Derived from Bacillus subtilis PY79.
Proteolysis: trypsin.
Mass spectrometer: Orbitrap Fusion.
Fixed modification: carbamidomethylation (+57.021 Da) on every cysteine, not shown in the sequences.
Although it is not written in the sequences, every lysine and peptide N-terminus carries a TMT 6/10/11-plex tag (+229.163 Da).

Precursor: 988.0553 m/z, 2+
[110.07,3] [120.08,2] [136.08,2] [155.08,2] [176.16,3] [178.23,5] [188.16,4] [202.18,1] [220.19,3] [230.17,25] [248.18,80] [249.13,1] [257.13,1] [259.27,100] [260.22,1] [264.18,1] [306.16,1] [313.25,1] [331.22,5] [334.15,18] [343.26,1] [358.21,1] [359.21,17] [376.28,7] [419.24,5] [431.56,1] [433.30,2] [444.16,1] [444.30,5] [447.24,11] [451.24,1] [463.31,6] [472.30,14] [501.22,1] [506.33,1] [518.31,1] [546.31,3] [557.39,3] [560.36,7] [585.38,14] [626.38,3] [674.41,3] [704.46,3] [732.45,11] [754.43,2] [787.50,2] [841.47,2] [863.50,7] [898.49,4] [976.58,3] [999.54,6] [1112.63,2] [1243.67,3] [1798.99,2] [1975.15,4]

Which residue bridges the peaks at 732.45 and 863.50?
The residue mass of methionine (M) is 131.04, which matches the gap of 131.05.

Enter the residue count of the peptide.
Peptide length = 14 residues.

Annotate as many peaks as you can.
376.28: y_1 +K, 463.31: y_2 +S, 626.38: y_3 +Y, 754.43: y_5 +GA, 841.47: y_6 +S, 898.49: y_7 +G, 999.54: y_8 +T, 1112.63: y_9 +I, 1243.67: y_10 +M, 359.21: b_1 +E, 472.30: b_2 +I, 585.38: b_3 +I, 732.45: b_4 +F, 863.50: b_5 +M, 976.58: b_6 +I, 331.22: a_1, 444.30: a_2, 557.39: a_3, 704.46: a_4, 120.08: imm F, 136.08: imm Y, 230.17: tag ion

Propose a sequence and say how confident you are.
#1 EIIFMITGSGAYSK: firm

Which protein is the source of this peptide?
Peptide chain release factor 1 (prfA, P45872), residues 160 to 173.

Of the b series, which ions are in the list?
b1, b2, b3, b4, b5 and b6.

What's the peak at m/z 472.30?
For m/z 472.30, the assignment is b_2: the first 2 residues (EI), charge 1+.

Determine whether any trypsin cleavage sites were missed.
Count: 0.